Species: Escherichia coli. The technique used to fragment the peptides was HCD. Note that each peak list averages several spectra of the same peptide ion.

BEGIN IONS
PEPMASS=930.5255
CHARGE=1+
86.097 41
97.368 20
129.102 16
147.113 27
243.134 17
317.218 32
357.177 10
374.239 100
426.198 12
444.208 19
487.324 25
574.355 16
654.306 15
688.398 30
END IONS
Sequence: LENSLGGIK
Assignment confidence: 0.99
Chemical formula: C40H71N11O14
Calculated mass: 929.5182 Da
Share of listed intensity explained: 95%
Backbone bonds with an ion: 6 of 8
Source protein: Small ribosomal subunit protein uS2 (rpsB, P0A7V0)
Residues: 144-152
Order not fixed by the main ion series: L1-E2, G7-I8
Interpreted peaks: [(86.10, "immonium L/I"), (129.10, "y1-H2O"), (147.11, "y1"), (243.13, "b2"), (317.22, "y3"), (357.18, "b3"), (374.24, "y4"), (426.20, "b4-H2O"), (444.21, "b4"), (487.32, "y5"), (574.36, "y6"), (654.31, "b7-NH3"), (688.40, "y7")]